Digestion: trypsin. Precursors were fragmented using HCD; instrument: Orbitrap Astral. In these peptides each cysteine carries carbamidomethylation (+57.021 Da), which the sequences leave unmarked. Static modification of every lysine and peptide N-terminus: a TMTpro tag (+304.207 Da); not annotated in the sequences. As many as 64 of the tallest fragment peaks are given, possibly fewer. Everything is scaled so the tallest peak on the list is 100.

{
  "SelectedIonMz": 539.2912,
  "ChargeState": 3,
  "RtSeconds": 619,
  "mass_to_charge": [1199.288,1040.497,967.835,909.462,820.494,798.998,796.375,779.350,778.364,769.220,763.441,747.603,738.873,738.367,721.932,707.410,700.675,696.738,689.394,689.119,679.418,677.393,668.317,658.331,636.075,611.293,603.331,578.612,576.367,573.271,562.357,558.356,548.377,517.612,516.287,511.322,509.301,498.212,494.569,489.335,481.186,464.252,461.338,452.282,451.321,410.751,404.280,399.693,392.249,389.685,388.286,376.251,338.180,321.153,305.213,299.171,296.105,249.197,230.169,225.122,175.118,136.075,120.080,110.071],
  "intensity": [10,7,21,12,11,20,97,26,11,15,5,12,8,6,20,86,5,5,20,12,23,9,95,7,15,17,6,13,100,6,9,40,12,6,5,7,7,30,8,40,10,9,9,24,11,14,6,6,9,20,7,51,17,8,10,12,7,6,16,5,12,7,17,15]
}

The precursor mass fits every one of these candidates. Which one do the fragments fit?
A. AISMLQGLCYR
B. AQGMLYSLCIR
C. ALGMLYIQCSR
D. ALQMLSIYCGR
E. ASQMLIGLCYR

AISMLQGLCYR, option A.

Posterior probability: 99%
Labelled peaks:
b3: 576.367
y6: 796.375
y5: 668.317
b4: 707.410
b1: 376.251
b3-H2O: 558.356
b2: 489.335
y3: 498.212
y6-NH3: 779.350
b4-H2O: 689.394
y2: 338.180
y4: 611.293
y1: 175.118
y7: 909.462
a3: 548.377
int(LQG): 299.171
b5: 820.494
tag ion: 305.213
y3-NH3: 481.186
a2: 461.338
y2-NH3: 321.153
immonium Y: 136.075
y8: 1040.497